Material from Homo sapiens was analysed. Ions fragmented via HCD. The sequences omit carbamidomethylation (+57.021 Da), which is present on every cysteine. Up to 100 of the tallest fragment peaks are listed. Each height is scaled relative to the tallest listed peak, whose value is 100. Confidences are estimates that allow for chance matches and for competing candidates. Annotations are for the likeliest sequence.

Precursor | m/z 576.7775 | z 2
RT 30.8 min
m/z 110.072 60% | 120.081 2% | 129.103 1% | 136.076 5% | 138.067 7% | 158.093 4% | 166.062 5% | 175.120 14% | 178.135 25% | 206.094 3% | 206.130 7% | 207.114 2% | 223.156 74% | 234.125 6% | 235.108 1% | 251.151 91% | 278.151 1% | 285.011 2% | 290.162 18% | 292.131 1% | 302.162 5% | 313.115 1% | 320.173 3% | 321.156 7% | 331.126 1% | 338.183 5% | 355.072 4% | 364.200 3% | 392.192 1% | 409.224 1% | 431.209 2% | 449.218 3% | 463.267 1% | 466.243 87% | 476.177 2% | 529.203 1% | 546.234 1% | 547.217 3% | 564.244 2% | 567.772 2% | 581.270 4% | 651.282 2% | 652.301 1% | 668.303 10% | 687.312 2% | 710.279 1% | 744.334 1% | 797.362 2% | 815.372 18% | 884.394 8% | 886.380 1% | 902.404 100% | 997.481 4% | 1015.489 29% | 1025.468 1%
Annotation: 175.120: y1+ +R, 409.224: y3+ +AY, 466.243: y4+ +G, 581.270: y5+ +D, 668.303: y6+ +S, 902.404: y8+ +SF, 1015.489: y9+ +L, 251.151: b2+ +HL, 338.183: b3+ +S, 687.312: b6+ +FSD, 744.334: b7+ +G, 815.372: b8+ +A, 158.093: y1-NH3+, 321.156: y2-NH3+, 392.192: y3-NH3+, 449.218: y4-NH3+, 564.244: y5-NH3+, 651.282: y6-NH3+, 884.394: y8-H2O+, 997.481: y9-H2O+, 320.173: b3-H2O+, 797.362: b8-H2O+, 223.156: a2+, 567.772: precursor-H2O++, 207.114: internal-SF-CO, 235.108: internal-SF, 292.131: internal-GAY, 331.126: internal-SDGA, 110.072: Imm-H, 120.081: Imm-F, 136.076: Imm-Y
Top hit: HLSFSDGAYR
Chance of being right: 99%
PTMs: none
Theoretical neutral mass: 1151.5360 Da
Precursor mass error: +3.9 ppm
Cleavages seen: 9 of 9
Precursor neutral mass: 1151.540 Da